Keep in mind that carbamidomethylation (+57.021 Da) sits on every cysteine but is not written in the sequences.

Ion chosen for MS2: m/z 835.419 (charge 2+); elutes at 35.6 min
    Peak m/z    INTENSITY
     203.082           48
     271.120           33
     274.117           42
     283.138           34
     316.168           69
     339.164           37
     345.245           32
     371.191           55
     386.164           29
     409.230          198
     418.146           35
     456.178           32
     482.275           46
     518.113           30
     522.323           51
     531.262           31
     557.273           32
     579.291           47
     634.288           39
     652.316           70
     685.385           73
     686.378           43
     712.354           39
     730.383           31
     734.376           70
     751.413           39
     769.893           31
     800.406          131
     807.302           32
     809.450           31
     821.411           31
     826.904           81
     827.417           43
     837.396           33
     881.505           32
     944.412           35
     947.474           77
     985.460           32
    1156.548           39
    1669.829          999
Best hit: MALAQHAFDYLPHR [very high]
PTMs: none | Elemental formula: C76H112N22O19S | Intensity explained: 66% | Taxon: Caulobacter vibrioides | Measured neutral mass: 1668.823 Da | Residues whose order the peaks leave open: A4-H6, P12-R14
Assignments:
1669.83: p
409.23: y3
800.41: y6
826.90: p-NH3++
947.47: y7
685.39: y5
652.32: b6
734.38: y12++
316.17: b3
522.32: y4
203.08: b2
985.46: b9
769.89: y13++

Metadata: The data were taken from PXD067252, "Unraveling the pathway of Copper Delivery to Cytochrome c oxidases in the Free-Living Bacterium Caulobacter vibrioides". Species sampled: Caulobacter vibrioides NA1000. Recorded for this sample: strain: NA1000; material: whole cells. Digestion: trypsin. Which instrument? timsTOF Pro.